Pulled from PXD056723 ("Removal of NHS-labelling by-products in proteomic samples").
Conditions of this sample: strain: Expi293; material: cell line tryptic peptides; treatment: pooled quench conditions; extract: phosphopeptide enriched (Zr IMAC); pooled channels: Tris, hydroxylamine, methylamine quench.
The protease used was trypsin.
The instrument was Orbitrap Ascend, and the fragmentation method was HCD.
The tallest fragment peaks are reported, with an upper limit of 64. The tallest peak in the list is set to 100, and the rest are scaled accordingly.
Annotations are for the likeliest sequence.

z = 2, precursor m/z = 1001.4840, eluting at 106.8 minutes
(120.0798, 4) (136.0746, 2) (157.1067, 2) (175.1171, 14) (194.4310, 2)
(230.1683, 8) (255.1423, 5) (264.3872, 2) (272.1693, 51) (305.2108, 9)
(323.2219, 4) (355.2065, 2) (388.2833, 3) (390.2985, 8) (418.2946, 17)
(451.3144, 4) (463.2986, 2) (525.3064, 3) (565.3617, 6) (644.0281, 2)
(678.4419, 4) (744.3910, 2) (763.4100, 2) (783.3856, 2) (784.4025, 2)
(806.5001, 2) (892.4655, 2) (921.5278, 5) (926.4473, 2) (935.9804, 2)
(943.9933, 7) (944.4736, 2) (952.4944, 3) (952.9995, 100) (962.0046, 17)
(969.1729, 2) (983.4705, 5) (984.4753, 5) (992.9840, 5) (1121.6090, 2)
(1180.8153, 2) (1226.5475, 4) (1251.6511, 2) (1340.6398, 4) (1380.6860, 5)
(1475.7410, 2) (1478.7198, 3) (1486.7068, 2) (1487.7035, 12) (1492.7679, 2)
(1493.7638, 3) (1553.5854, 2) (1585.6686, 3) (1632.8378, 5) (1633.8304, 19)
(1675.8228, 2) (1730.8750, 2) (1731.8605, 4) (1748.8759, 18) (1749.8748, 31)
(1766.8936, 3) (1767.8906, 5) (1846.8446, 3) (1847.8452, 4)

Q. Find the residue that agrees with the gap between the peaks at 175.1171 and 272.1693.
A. Gap 97.0522: proline (P), residue mass 97.0528.

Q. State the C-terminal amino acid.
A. Arginine, written R.

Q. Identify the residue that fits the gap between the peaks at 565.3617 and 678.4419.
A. Between the peaks lies a gap of 113.0802, matching leucine or isoleucine (L/I), for which the residue mass is 113.0841.

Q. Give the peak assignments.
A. 175.1171 [y(1) +R]; 272.1693 [y(2) +P]; 418.2946 [b(1) +(tmtpro)-I]; 565.3617 [b(2) +F]; 678.4419 [b(3) +L]; 806.5001 [b(5) +GA]; 921.5278 [b(6) +D]; 1121.6090 [b(8) +AE]; 1492.7679 [b(11) +EEI]; 157.1067 [y(1)-H2O]; 255.1423 [y(2)-NH3]; 355.2065 [y(3)-H3PO4]; 525.3064 [y(5)-H3PO4]; 783.3856 [y(7)-H3PO4]; 983.4705 [y(9)-H3PO4]; 1226.5475 [y(12)-H3PO4]; 1486.7068 [y(14)-H3PO4]; 1632.8378 [b(13)-H3PO4]; 390.2985 [a(1)]; 952.4944 [precursor-H3PO4^2]; 120.0798 [immonium F]; 305.2108 [intact tag]; 984.4753 [y(9)-H3PO4 13C]; 1493.7638 [b(11) 13C]

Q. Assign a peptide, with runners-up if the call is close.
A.
1) (tmtpro)-IFLGADAEEEIGT(ph)PR [very high]

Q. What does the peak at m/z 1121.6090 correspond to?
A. That's b(8) at m/z 1121.6090, in other words the first 8 residues (IFLGADAE), charge 1+.

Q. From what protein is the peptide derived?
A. Retinoblastoma-like protein 1 (RBL1, P28749, Homo sapiens), residues 320 to 334; it is shared, with other genes numbering 1.